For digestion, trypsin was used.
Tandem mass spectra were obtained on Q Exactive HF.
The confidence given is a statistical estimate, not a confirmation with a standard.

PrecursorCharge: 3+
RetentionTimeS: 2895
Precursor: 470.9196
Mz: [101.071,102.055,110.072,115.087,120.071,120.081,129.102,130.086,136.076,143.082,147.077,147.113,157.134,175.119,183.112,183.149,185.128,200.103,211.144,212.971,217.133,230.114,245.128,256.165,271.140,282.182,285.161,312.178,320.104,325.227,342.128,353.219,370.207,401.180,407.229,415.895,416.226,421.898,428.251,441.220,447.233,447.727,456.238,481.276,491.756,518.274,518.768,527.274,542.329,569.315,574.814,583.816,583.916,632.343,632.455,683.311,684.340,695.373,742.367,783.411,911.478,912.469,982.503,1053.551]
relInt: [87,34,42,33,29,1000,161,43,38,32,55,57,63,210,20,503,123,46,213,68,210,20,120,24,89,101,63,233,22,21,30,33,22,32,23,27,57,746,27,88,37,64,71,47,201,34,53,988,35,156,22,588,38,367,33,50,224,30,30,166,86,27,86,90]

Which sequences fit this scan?
FPIAAQVDKEHR
ID confidence: 99%
Other possibilities: none close

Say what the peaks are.
imm(Q) (101.071); imm(E) (102.055); imm(H) (110.072); internal AA-CO (115.087); imm(F) (120.081); internal AA (143.082); internal IA-CO (157.134); y1+ (175.119); internal PI-CO (183.149); internal IA (185.128); internal AQ (200.103); internal PI (211.144); a2+ (217.133); b2+ (245.128); internal IAA (256.165); internal AAQ (271.140); internal PIA (282.182); y4++ (285.161); y2+ (312.178); internal PIAA (353.219); internal AAQV (370.207); y11+++ (421.898); y3+ (441.220); y7-H2O++ (447.233); y7-NH3++ (447.727); y7++ (456.238); internal PIAAQ (481.276); y8++ (491.756); y9-H2O++ (518.274); y9++ (527.274); y4+ (569.315); y10-H2O++ (574.814); y10++ (583.816); y11++ (632.343); y5+ (684.340); y6+ (783.411); y8+ (982.503); y9+ (1053.551)